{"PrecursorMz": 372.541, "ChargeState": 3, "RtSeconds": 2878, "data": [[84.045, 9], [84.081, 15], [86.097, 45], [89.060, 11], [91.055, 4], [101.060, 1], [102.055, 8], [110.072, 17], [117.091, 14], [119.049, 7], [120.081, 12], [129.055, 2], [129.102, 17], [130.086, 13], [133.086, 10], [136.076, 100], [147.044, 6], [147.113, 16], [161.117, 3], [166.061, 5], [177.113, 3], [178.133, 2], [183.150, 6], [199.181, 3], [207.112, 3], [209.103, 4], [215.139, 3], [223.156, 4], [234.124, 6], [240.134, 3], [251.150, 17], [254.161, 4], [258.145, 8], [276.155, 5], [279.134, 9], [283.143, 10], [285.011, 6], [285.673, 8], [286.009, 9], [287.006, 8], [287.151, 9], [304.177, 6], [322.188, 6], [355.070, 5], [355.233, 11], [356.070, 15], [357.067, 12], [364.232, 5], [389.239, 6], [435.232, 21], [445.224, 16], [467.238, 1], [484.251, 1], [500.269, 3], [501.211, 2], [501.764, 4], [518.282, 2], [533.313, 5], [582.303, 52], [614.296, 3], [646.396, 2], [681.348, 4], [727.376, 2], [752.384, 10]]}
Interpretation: LLHAYELEK, high, 99%
Modified residues: none | Chemical formula: C52H82N12O15 | Monoisotopic mass: 1114.6023 Da | Bond coverage: 8 of 8 | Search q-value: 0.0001 | Residues the ladder does not order: none
What each peak is: 84.045 is immonium E-H2O; 84.081 is immonium K-NH3; 86.097 is immonium L/I; 102.055 is immonium E; 110.072 is immonium H; 129.102 is y1-H2O; 130.086 is y1-NH3; 136.076 is immonium Y; 147.113 is y1; 199.181 is a2; 209.103 is int(HA); 223.156 is int(LH-CO); 251.150 is int(LH); 258.145 is y2-H2O; 276.155 is y2; 322.188 is int(LHA); 364.232 is b3; 389.239 is y3; 445.224 is y7^2+; 500.269 is y4-H2O; 501.211 is int(HAYE); 501.764 is y8^2+; 518.282 is y4; 681.348 is y5; 727.376 is b6; 752.384 is y6

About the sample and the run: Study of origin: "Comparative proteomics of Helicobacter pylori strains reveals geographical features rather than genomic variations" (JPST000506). Sample conditions: organism: Helicobacter pylori. Digestion of the proteins employed trypsin.